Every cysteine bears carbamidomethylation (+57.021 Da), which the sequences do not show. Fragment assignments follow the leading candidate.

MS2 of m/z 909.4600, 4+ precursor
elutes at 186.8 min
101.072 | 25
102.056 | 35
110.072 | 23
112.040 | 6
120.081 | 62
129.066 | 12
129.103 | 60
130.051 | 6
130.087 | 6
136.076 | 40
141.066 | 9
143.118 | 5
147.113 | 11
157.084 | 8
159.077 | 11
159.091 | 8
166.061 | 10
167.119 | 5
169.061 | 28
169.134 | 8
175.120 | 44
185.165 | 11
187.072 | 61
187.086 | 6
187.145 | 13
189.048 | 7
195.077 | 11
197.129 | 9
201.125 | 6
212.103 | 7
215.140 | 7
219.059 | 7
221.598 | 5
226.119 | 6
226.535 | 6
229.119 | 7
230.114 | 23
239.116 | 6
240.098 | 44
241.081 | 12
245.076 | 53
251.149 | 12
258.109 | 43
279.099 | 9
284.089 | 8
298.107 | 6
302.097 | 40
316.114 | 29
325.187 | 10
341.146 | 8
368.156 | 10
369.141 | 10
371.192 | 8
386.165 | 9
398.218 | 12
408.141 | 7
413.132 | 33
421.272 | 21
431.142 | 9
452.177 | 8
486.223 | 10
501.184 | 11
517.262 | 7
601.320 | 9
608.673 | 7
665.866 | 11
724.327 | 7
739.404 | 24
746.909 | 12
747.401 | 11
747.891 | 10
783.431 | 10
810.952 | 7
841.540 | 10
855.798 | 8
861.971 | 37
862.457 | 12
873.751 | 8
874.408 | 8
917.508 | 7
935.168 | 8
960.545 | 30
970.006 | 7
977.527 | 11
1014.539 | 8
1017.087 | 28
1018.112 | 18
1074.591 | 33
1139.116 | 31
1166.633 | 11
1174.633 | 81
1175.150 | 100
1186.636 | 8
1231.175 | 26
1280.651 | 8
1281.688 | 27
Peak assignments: 101.072: imm Q, 102.056: a1, 130.051: b1, 136.076: imm Y, 159.077: a2, 169.061: b2-H2O, 175.120: y1, 187.072: b2, 284.089: internal GED-H2O, 298.107: b3-H2O, 302.097: internal GED, 316.114: b3, 368.156: internal EQQ-H2O, 386.165: internal EQQ, 413.132: b4-H2O, 421.272: y7++, 431.142: b4, 601.320: y11++, 746.909: y13++, 783.431: y21+++, 810.952: y14++, 841.540: y7, 960.545: y17++, 1017.087: y18++, 1074.591: y19++, 1139.116: y20++, 1174.633: y21++, 1231.175: y22++, 1281.688: y23++
Best candidate: (ac)-SGEDEQQEQTIAEDLVVTKYKMGGDIANRVLR
Confidence: 99%
Next best: none found
Modified residues: acetylation on the N-terminus
Calculated mass: 3633.7945 Da
Share of listed intensity explained: 43%
Measured neutral mass: 3633.811 Da
Residues the ladder does not order: E5-Q9, V16-T18, Y20-K21, M22-D25, I26-L31

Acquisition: Origin (species): Homo sapiens. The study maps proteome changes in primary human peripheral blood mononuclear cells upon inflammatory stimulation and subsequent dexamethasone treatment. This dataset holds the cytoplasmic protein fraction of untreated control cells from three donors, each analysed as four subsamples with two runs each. Sample details: material: peripheral blood mononuclear cells; treatment: untreated control; extract: cytoplasmic proteins; method: LC-MS/MS, Q Exactive. Proteins were subjected to digestion with trypsin. Fragmentation mode: HCD.